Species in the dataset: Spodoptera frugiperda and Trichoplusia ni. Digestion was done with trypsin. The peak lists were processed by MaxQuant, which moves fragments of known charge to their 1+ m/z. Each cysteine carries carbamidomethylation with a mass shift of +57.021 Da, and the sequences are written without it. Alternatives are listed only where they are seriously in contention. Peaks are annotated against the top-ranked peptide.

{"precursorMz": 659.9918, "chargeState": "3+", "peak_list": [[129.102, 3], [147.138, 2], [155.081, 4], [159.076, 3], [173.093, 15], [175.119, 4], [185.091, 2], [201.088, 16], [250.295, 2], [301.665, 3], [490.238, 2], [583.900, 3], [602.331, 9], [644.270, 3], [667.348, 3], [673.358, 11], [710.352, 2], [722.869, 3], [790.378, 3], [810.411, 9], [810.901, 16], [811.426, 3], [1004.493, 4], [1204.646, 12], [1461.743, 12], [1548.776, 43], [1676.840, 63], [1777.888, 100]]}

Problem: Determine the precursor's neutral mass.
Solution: 1976.954 Da; that is (m/z − 1.00728) times 3.

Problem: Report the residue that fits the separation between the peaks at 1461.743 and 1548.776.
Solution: The gap comes to 87.033. The residue that fits is serine (S), residue mass 87.032.

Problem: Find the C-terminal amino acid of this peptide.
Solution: R, that is, arginine.

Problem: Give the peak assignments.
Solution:
y17	1777.888
y16	1676.840
y14	1548.776
b2	201.088
a2	173.093
y11	1204.646
y13	1461.743
y7	673.358
y15++	810.411
y6	602.331
y1	175.119
y6++	301.665
y13-NH3++	722.869
y12++	667.348
TG internal	159.076

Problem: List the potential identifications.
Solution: AETGASQEFRLDAPATSAR [confident]

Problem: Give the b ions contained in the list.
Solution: b2.

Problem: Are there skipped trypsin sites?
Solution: Count: 1. Location: after R10.

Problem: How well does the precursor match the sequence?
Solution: Calc. m/z 659.9923, error -0.8 ppm.